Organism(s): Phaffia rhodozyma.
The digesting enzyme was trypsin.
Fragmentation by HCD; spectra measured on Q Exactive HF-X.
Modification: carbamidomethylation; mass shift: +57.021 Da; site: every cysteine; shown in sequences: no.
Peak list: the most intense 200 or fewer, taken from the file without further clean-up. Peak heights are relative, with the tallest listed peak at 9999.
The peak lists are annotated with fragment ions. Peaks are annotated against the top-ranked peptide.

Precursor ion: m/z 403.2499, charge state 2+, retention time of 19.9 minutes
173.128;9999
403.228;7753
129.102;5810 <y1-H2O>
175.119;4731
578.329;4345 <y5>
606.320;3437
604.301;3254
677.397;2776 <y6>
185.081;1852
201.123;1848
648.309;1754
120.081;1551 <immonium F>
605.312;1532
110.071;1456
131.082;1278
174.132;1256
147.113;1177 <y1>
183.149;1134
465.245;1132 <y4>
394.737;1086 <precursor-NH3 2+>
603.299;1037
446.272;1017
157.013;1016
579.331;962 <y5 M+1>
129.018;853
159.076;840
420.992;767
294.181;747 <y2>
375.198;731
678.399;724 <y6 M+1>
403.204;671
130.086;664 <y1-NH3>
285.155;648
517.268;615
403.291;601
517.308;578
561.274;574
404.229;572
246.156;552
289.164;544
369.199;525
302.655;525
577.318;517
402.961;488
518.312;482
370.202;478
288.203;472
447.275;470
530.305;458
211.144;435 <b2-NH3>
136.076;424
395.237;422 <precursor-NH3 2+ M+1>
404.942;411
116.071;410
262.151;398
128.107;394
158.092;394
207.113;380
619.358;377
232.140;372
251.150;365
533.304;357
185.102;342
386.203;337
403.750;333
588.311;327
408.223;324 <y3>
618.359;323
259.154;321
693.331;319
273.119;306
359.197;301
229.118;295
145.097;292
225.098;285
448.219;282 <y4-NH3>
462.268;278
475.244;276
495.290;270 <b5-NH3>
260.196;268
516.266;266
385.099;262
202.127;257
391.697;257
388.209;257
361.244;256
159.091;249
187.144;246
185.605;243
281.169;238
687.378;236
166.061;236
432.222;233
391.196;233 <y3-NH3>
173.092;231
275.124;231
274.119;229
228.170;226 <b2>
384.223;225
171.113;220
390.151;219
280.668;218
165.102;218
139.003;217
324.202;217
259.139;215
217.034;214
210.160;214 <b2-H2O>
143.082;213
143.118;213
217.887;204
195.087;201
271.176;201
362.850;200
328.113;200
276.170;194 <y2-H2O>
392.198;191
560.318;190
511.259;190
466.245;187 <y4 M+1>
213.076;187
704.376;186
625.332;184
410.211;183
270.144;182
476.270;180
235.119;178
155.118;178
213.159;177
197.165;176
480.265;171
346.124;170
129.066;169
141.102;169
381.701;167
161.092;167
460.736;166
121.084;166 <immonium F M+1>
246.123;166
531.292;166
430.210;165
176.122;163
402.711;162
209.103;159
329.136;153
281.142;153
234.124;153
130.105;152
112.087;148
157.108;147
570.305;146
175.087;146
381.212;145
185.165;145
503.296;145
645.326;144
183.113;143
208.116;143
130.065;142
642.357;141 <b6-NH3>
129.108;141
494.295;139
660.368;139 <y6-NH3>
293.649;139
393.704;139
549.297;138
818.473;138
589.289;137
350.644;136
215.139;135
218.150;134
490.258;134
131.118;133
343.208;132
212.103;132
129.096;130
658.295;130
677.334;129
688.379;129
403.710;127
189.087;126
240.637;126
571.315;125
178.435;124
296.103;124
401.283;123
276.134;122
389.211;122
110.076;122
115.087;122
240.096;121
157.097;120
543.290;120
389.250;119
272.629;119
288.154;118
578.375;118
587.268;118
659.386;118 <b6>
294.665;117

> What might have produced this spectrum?
* KVLGNFK	near certain, 99%

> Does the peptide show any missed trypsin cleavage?
No cut occurred after K1, so the count is 1.

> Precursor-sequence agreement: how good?
Calc. m/z 403.2502, error -0.7 ppm.